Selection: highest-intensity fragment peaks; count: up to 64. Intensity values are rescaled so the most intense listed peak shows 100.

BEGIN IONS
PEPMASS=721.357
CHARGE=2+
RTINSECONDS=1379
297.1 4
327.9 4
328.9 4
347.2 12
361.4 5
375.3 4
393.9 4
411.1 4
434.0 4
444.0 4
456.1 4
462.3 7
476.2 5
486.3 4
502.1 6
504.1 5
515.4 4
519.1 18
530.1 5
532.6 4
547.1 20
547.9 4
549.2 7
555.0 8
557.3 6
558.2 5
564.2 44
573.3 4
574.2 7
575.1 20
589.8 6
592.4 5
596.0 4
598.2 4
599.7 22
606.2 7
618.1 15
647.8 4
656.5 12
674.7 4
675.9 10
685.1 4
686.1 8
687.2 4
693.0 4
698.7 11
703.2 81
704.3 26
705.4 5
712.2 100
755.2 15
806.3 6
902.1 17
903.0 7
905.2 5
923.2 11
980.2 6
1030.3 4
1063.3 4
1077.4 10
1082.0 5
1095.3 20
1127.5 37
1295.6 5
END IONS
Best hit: ENAPQFHVGDTVK, secure
Molecular formula: C63H96N18O21
Matched intensity: 53%
Bonds covered: 10 of 12
Precursor neutral mass: 1440.699 Da
Residues the ladder does not order: T11-K13
Assignments: y3 347.2; y5 519.1; y6 618.1; y7 755.2; y8 902.1; y9 1030.3; y10 1127.5; y10 2+ 564.2; y11 2+ 599.7; y12 2+ 656.5; b8 923.2; b9 980.2; b10 1095.3; y4-H2O 444.0; y5-NH3 502.1; y10-H2O 2+ 555.0; b3-H2O 297.1; b4-H2O 393.9; b7-H2O 806.3; b8-H2O 905.2; b10-H2O 1077.4; precursor-H2O 2+ 712.2; y8 iso1 903.0

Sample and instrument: The digest was prepared with trypsin. Instrument: Orbitrap Fusion Lumos (fragmentation by CID). Fragments were measured at unit resolution, so match them within 0.5 m/z.